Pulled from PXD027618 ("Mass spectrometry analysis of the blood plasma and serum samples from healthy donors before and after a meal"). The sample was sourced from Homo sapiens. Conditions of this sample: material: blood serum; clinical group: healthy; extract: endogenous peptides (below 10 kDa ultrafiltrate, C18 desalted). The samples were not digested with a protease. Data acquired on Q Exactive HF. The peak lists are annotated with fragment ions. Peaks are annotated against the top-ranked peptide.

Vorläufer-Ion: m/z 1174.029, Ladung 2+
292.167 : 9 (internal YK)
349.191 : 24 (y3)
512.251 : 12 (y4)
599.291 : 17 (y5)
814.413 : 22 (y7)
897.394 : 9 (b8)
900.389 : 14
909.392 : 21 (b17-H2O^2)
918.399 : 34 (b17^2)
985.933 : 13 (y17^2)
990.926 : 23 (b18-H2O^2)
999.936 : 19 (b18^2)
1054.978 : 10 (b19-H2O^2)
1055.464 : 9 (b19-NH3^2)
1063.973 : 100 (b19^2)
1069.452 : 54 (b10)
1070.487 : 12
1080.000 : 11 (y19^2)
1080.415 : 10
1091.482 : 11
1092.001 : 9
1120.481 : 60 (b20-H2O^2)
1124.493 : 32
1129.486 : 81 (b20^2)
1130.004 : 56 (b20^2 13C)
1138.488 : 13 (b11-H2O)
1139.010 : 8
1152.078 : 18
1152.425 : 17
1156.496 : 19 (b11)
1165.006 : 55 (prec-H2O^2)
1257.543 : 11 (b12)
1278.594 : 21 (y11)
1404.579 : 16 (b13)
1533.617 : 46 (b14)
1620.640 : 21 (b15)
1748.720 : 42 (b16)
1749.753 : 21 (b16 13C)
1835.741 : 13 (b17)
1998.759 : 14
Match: TSSTSYNRGDSTFESKSYKMA
Confidence: very high
Runners-up: none found
Modified residues: none; Calculated mass: 2346.0434 Da; Matched intensity: 86%; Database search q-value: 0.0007; Protein: Fibrinogen alpha chain (FGA, P02671); Observed mass: 2346.043 Da; Stretches of unproven order: T1-S2, S3-T4, S5-R8, G9-D10